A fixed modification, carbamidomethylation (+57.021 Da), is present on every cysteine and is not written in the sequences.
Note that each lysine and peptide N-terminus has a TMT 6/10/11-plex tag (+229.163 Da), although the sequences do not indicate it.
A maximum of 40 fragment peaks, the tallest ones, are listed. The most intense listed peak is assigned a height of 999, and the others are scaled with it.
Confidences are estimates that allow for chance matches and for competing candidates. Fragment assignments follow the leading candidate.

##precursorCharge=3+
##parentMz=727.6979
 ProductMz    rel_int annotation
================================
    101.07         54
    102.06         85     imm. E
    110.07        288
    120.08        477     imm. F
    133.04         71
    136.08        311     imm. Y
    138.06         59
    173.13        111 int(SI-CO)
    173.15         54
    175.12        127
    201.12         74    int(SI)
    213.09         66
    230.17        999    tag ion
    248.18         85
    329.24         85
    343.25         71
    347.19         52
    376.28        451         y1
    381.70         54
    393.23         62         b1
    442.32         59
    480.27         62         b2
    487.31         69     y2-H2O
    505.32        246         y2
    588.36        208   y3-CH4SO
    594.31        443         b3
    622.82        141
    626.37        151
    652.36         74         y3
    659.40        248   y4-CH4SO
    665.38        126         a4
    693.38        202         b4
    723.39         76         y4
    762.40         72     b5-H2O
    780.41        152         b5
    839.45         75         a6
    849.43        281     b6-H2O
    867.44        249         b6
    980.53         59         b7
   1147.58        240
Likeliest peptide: YSNVSSIEDSFAM(+15.99)EK
ID confidence: 99%
Lower-ranked matches: n/a
Modifications: oxidation on M13; Formula: C89[13C]8H151N19[15N]2O33S; Calculated monoisotopic mass: 2180.0713 Da; Mass error: +0.3 ppm; Protein: Zinc finger protein 185 (ZNF185, O15231); Residues: 597-611; Species: Homo sapiens; Stretches of unproven order: E8-F11

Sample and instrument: Derived from Homo sapiens. Protein digestion was performed with trypsin. The measurements were made on Q Exactive HF-X. Processing: isotope clusters collapsed and converted to charge 1; other peaks left as measured.